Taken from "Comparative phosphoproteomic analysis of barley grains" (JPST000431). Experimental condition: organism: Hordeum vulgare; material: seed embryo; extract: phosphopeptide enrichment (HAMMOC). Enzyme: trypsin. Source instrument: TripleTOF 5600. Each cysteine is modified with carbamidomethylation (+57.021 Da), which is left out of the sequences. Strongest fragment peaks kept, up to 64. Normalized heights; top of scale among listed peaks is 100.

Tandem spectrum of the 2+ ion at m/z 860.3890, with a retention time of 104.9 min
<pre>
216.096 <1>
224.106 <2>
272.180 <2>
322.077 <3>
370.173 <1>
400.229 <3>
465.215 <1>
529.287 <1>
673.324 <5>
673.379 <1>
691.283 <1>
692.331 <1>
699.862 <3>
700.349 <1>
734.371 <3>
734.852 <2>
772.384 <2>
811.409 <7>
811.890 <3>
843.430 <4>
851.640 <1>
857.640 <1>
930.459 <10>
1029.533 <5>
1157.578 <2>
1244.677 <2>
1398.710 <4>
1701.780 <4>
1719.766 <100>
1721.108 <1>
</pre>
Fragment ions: y4 400.229, y7 673.324, y8 772.384, y9 843.430, y10 930.459, y11 1029.533, y12 1157.578, y15 1398.710, y15++ 699.862, b3 322.077, y16-H3PO4++ 734.371, b3-H3PO4 224.106, b6-H3PO4 465.215, b8-H3PO4 692.331, parent-H3PO4++ 811.409, parent 1719.766, internal PGSQ 370.173
ID: PGS[Phospho]PGSQVSAVGSEGAPR (very high)
PTMs: phosphorylation on S3
Theoretical neutral mass: 1718.7625 Da
Precursor mass error: +0.6 ppm
Matched intensity: 88%
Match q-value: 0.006
Precursor neutral mass: 1718.763 Da
Order not fixed by the main ion series: P1-S3, P4-S6, G12-E14, G15-R18